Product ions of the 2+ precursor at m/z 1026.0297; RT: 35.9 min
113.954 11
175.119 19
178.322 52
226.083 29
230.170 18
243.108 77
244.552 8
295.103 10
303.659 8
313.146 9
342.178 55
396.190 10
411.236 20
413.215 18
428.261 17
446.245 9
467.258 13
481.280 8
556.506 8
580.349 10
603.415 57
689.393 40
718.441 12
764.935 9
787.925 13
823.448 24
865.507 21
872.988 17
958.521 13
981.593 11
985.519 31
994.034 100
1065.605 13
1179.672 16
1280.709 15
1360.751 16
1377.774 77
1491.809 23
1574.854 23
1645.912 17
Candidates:
1) NQVAM[+15.9949]NPTNTVFDAK[+229.1629]R | 99%
Modified residues: oxidation on M5 and a TMT 6/10/11-plex tag on K15
Formula: C84[13C]4H144N25[15N]O28S
Share of listed intensity explained: 65%
Bonds covered: 11 of 15
Source protein: Heat shock cognate 71 kDa protein (HSPA8, P11142)
Taxon: Homo sapiens
Precursor neutral mass: 2050.045 Da
Residues the ladder does not order: N1-Q2, N9-V11, A14-K15
Peak annotations:
175.119,y1
226.083,b2-NH3
230.170,tag ion
243.108,b2
342.178,b3
396.190,b4-NH3
413.215,b4
603.415,y3
689.393,y10²⁺
718.441,y4
865.507,y5
994.034,precursor-CH4SO²⁺
1179.672,y8
1280.709,y9
1360.751,y10-NH3
1377.774,y10
1491.809,y11
1574.854,y12-CH4SO

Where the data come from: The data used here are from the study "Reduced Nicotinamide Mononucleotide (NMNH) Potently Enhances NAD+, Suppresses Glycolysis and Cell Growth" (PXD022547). The biological source of the sample is Homo sapiens. Conditions of this sample: material: cultured cells. Proteins were digested with trypsin. Fragmentation was carried out by HCD, with Orbitrap Fusion Lumos as the instrument.